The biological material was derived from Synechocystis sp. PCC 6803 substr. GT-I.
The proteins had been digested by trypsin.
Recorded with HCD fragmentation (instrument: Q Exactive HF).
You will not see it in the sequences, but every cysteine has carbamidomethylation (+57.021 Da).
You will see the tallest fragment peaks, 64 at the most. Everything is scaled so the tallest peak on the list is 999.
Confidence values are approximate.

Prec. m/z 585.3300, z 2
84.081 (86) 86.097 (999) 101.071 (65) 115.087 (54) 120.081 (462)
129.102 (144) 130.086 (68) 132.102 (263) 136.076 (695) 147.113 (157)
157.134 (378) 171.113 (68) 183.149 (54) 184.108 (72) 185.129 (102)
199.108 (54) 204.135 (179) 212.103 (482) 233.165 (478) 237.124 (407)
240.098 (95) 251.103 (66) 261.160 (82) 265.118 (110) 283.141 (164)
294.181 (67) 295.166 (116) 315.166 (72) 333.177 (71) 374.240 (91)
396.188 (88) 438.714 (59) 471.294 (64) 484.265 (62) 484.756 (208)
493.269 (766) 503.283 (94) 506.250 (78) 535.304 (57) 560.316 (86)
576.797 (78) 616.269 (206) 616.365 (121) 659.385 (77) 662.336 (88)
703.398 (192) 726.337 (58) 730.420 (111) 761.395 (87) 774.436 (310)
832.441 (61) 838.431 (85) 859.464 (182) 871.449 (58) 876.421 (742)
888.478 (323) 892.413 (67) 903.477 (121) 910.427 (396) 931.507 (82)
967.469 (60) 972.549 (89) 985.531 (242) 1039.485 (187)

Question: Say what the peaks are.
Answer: y1 (147.113), y3 (374.240), y4 (503.283), y5 (616.365), y6 (703.398), y7 (774.436), y8 (888.478), y9 (985.531), y9²⁺ (493.269), b2 (185.129), y1-H2O (129.102), y1-NH3 (130.086), y8-NH3 (871.449), y9-H2O²⁺ (484.265), y9-NH3²⁺ (484.756), a2 (157.134), internal-PNA (283.141), immonium K-NH3 (84.081), immonium L/I (86.097)

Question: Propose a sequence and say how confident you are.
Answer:
1) ALPNASLENIK, 0.99
Apparently also in the isolation window: FISRQEDYI (2+), giving y1 (132.102), b2 (261.160), y2 (295.166), b6 (761.395), b7 (876.421), y7 (910.427), b8 (1039.485)